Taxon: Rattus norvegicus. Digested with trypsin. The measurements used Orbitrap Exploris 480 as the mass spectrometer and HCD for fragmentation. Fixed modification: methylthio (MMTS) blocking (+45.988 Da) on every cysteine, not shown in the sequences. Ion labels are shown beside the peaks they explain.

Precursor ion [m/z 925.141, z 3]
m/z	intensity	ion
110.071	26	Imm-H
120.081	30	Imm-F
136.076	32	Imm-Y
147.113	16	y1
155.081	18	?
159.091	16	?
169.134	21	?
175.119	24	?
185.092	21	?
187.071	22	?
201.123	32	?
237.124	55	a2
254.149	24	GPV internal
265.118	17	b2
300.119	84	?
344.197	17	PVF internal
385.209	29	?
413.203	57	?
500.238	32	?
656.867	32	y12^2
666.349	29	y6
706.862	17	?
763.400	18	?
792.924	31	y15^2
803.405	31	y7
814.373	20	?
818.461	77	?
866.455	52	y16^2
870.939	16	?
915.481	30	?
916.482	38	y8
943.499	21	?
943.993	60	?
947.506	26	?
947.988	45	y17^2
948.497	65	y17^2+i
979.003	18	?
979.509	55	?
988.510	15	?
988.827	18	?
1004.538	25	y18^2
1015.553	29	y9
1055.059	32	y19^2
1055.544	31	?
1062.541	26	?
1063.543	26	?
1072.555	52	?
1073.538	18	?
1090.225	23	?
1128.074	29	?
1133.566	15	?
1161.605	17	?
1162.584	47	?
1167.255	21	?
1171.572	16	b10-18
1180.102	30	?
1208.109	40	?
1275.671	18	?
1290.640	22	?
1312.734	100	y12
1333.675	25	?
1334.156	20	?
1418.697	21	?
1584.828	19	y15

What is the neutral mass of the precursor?
Applying (m/z − 1.00728) × 3 yields 2772.401 Da.

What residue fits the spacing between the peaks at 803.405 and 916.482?
The gap is 113.077, which matches leucine or isoleucine (L/I), residue mass 113.084.

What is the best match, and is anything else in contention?
TYGPVFTLYFGSQPTVVLHGYEAVK, probability 90%

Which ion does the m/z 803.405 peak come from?
m/z 803.405 corresponds to y7, i.e. the last 7 residues (HGYEAVK), charge 1+.

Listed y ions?
y1, y6, y7, y8, y9, y12, y15, y16, y17, y18 and y19.

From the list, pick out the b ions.
b2.

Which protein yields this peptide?
Cytochrome P450 2C12, female-specific (Cyp2c12, P11510), residues 60 to 84.